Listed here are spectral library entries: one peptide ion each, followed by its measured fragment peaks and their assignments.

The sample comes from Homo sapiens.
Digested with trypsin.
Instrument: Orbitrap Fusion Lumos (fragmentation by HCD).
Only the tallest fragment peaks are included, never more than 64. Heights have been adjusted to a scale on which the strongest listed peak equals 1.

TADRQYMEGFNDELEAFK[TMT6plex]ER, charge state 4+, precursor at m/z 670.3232
<peaks>
[110.071,0.291]
[120.080,0.916] [imm(F)]
[136.075,0.449] [imm(Y)]
[145.097,0.249] [a2]
[173.092,0.103] [b2]
[175.119,0.316] [y1]
[177.102,0.171]
[178.319,0.453]
[178.339,0.289]
[230.170,0.946] [tag ion]
[248.180,0.191]
[354.177,0.423]
[376.276,0.179]
[395.696,0.134]
[404.745,0.100] [y4(2+)]
[430.286,0.100]
[440.266,0.265] [y5(2+)]
[444.223,0.160] [b4]
[504.785,0.339] [y6(2+)]
[561.330,0.418] [y7(2+)]
[570.853,0.119]
[572.280,0.259] [b5]
[582.329,0.116]
[616.847,0.256] [y8-H2O(2+)]
[625.852,0.752] [y8(2+)]
[664.375,0.113]
[664.905,0.156]
[665.159,0.096]
[683.365,0.740] [y9(2+)]
[696.418,0.162]
[707.347,0.341] [a6]
[729.087,0.113]
[729.424,0.180]
[731.877,0.172] [y10-NH3(2+)]
[734.419,0.107]
[735.343,0.581] [b6]
[740.386,1.000] [y10(2+)]
[745.870,0.180]
[766.446,0.105]
[766.784,0.342]
[794.203,0.115]
[798.470,0.098]
[813.918,0.228] [y11(2+)]
[826.973,0.102]
[830.724,0.102]
[833.912,0.148] [y12-NH3(2+)]
[836.069,0.160] [y18(3+)]
[836.405,0.349] [y18(3+)+i]
[838.388,0.204] [a7]
[841.476,0.150]
[842.430,0.687] [y12(2+)]
[860.083,0.188]
[862.496,0.124] [y5-NH3]
[866.382,0.343] [b7]
[879.523,0.228] [y5]
[897.946,0.218] [y13-H2O(2+)]
[906.951,0.446] [y13(2+)]
[926.534,0.153]
[967.426,0.108] [a8]
[972.470,0.138] [y14(2+)]
[995.424,0.226] [b8]
[1008.580,0.117]
[1052.442,0.499] [b9]
[1121.649,0.117] [y7]
</peaks>
Conf.: 0.99